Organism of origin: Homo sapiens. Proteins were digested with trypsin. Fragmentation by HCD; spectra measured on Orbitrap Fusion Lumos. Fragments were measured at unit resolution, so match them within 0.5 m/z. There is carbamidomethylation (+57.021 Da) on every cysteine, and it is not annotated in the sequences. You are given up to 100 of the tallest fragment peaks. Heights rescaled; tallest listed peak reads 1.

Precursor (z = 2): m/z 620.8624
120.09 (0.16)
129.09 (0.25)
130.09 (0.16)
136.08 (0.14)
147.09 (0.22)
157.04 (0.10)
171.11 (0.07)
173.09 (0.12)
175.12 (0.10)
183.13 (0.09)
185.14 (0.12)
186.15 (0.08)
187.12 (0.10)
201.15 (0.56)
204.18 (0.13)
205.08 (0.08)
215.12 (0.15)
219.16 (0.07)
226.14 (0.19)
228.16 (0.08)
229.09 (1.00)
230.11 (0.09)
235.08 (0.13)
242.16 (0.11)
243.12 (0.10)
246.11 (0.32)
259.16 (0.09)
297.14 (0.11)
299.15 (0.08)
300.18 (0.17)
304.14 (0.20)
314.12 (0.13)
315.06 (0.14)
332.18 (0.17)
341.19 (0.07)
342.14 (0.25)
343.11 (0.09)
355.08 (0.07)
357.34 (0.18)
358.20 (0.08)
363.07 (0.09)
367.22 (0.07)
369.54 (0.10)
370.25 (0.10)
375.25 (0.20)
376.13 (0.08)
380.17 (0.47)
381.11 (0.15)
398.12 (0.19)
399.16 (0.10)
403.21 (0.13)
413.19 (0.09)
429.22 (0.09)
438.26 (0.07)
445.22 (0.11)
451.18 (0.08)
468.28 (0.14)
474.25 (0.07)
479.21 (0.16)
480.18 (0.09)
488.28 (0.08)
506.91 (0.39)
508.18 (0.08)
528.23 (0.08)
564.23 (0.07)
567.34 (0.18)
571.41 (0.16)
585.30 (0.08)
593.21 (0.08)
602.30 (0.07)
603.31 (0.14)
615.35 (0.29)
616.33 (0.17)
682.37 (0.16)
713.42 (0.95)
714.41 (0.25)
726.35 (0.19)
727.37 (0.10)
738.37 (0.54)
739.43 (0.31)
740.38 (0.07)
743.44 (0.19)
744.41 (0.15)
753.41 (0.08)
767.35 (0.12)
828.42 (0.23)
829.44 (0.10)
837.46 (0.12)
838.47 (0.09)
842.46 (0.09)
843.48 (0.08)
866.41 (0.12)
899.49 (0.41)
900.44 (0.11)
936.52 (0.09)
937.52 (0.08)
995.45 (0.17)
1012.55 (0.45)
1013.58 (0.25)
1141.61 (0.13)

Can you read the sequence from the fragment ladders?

A neutral mass of 1239.710 Da follows from the precursor at m/z 620.8624 with charge 2+.

Stepping through the y ions from the C-terminus, beginning from water plus a proton (19.018):
y1 147.09: +128.07 = K/Q
y2 246.11: +99.02 = V
y3 375.25: +129.14 = E
y4 488.28: +113.03 = L/I
y5 616.33: +128.05 = K/Q
y6 713.42: +97.09 = P
y7 828.42: +115.00 = D
y8 899.49: +71.07 = A
y9 1012.55: +113.06 = L/I
y10 1141.61: +129.06 = E
From the end of the y ladder to the whole peptide (MH+): 99.11 = V

b series | from N-terminus | start H+ (1.007):
b2 229.09: +228.08 = a gap that may be D + L/I, or E + V, or M + P, or N + N (this step gives no order)
b3 342.14: +113.05 = L/I
b4 413.19: +71.05 = A
b5 528.23: +115.04 = D
b7 753.41: +225.18 = a gap that may be K/Q + P (this step gives no order)
b8 866.41: +113.00 = L/I
b9 995.45: +129.04 = E
Step from the final b ion to the whole peptide (MH+ - H2O): 227.26 = a gap that may be A + R, or K/Q + V, or L/I + N (this step gives no order)

The matched sequence, VELADPKLEVK, has a theoretical mass of 1239.707 Da. The ladders do not distinguish L from I or K from Q.

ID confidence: 99%
Assigned peaks: 129.09 is y1-H2O, 147.09 is y1, 201.15 is a2, 228.16 is y2-H2O, 229.09 is b2, 246.11 is y2, 314.12 is a3, 342.14 is b3, 357.34 is y6²⁺, 375.25 is y3, 413.19 is b4, 488.28 is y4, 506.91 is y9²⁺, 528.23 is b5, 571.41 is y10²⁺, 616.33 is y5, 713.42 is y6, 714.41 is y6 isotope, 753.41 is b7, 828.42 is y7, 829.44 is y7 isotope, 866.41 is b8, 899.49 is y8, 900.44 is y8 isotope, 995.45 is b9, 1012.55 is y9, 1013.58 is y9 isotope, 1141.61 is y10